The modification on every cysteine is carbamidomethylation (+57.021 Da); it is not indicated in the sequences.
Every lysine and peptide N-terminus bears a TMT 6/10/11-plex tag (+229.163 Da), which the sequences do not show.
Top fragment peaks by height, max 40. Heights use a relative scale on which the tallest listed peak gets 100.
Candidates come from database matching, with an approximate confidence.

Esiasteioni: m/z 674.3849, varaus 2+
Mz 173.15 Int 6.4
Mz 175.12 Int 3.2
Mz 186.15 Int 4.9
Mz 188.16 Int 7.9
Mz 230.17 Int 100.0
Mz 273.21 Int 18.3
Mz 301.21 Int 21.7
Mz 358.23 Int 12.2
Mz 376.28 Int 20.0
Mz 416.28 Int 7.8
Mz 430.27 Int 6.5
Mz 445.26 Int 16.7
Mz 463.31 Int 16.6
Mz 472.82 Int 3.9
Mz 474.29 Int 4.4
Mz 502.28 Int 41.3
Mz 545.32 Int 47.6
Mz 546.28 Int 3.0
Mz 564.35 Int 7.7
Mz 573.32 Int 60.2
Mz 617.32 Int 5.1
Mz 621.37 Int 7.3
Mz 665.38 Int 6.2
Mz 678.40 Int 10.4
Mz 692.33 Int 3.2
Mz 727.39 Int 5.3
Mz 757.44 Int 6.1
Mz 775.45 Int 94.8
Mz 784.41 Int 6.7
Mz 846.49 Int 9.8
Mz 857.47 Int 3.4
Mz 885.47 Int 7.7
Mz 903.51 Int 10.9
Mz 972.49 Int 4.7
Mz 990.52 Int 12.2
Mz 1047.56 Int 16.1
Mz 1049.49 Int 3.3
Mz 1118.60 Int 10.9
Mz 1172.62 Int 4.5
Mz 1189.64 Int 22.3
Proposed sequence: AGSGAPGGTSK
Conf.: 0.99
Runners-up: none
Mods: only the fixed ones
Chemical formula: C51[13C]8H100N14[15N]2O19
Mass error: -0.5 ppm
Bonds covered: 10 of 10
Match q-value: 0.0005
From protein: Tyrosine-protein kinase ABL1 (ABL1, P00519)
Location: 857-867
Observed mass: 1346.755 Da
Peak labels:
* 230.17 = intact tag
* 775.45 = y6
* 573.32 = b5
* 545.32 = a5
* 502.28 = b4
* 301.21 = b1
* 376.28 = y1
* 273.21 = a1
* 445.26 = b3
* 463.31 = y2
* 1047.56 = y10
* 358.23 = b2
* 903.51 = y8
* 678.40 = y5
* 846.49 = y7
* 564.35 = y3
* 885.47 = b9
* 784.41 = b8
* 665.38 = precursor-H2O²⁺
* 757.44 = y6-H2O
* 727.39 = b7
* 972.49 = b10
* 474.29 = a4
* 857.47 = a9

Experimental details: The sample analysed here came from Homo sapiens. Conditions of this sample: material: lysate mix of HEK293, K-562, HepG2 cells and placenta; method: kinobeads pull-down, TMT labelled. The protease here was trypsin.